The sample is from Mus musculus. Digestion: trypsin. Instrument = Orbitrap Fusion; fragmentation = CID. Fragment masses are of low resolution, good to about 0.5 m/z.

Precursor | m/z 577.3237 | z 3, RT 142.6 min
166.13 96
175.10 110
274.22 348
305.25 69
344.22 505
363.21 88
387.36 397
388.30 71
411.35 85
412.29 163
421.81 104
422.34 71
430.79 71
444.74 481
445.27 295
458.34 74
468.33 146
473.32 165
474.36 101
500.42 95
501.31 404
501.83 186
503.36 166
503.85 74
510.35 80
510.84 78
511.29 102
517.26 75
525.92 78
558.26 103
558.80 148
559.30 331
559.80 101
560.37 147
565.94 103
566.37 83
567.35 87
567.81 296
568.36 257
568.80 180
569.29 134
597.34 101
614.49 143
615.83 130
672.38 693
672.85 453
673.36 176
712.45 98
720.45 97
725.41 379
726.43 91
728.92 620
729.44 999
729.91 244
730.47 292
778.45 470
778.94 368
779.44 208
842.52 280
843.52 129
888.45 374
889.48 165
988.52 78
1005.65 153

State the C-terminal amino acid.
R, that is, arginine.

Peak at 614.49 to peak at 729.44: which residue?
The two peaks differ by 114.95; this matches aspartate (D), residue mass 115.03.

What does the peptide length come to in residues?
Peptide length = 11 residues.

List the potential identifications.
1. [iTRAQ8plex]-YEQYLDNLLVR (prob. 0.99)

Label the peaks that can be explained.
175.10 y1, 274.22 y2, 387.36 y3, 388.30 y3 isotope, 421.81 y7++, 444.74 b4++, 468.33 b1, 500.42 y4, 501.31 b5++, 503.36 y8++, 567.81 y9++, 597.34 b2, 614.49 y5, 615.83 b7++, 672.38 b8++, 712.45 y6-NH3, 725.41 b3, 726.43 b3 isotope, 728.92 b9++, 729.44 y6, 778.45 b10++, 842.52 y7, 843.52 y7 isotope, 888.45 b4, 889.48 b4 isotope, 988.52 y8-NH3, 1005.65 y8